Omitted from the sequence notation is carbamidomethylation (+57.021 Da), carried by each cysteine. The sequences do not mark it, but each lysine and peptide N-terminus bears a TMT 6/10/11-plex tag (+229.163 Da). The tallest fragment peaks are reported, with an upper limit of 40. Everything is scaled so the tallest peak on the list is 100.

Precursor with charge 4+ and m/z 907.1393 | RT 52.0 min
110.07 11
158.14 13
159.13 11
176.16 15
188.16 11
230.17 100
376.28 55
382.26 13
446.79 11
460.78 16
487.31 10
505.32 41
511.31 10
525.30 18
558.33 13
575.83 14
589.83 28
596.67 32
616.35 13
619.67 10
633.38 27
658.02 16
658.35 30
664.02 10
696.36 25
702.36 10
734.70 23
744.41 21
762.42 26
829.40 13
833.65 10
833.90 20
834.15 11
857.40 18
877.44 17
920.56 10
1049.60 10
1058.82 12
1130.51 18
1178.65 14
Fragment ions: {"376.28": "y1", "505.32": "y2", "633.38": "y3", "762.42": "y4", "877.44": "y5", "920.56": "b4", "460.78": "b4(2+)", "1049.60": "b5", "525.30": "b5(2+)", "1178.65": "b6", "589.83": "b6(2+)", "658.35": "b7(2+)", "558.33": "b8(3+)", "596.67": "b9(3+)", "487.31": "y2-18", "616.35": "y3-17", "744.41": "y4-18", "110.07": "H immonium", "230.17": "whole tag"}
Candidates:
1. KGFEEEHKDS(ph)DDDS(ph)S(ph)DDEQEK - probable, 90%
Chemical formula: C130[13C]16H228N31[15N]4O65P3
Theoretical neutral mass: 3624.5243 Da
Precursor error: +1.1 ppm
Measured neutral mass: 3624.528 Da

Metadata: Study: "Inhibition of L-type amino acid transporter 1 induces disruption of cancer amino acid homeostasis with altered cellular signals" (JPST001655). Organism(s): Homo sapiens. Recorded for this sample: material: biliary tract cancer cells; strain: KKU-213; time: 30 min; extract: Fe(III)-IMAC phosphopeptide enrichment. Proteins were subjected to digestion with trypsin. The mass spectrometer was Q Exactive.